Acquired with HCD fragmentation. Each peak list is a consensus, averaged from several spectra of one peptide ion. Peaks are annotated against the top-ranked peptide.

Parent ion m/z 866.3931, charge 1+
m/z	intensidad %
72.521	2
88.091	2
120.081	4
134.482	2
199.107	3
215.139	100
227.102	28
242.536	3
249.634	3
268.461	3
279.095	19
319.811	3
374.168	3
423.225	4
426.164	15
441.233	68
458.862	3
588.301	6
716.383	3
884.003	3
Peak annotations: 215.139 [y2], 441.233 [y4], 588.301 [y5], 279.095 [b2], 426.164 [b3], 423.225 [y4-H2O], 199.107 [int(PE-CO)], 227.102 [int(PE)], 374.168 [int(FPE)], 120.081 [imm F]
ID: DYFPEPV, 0.99
Molecular formula: C42H55N7O13 | Calculated monoisotopic mass: 865.3858 Da | Backbone bonds with an ion: 3 of 6 | Residues the ladder does not order: D1-Y2, P4-E5, P6-V7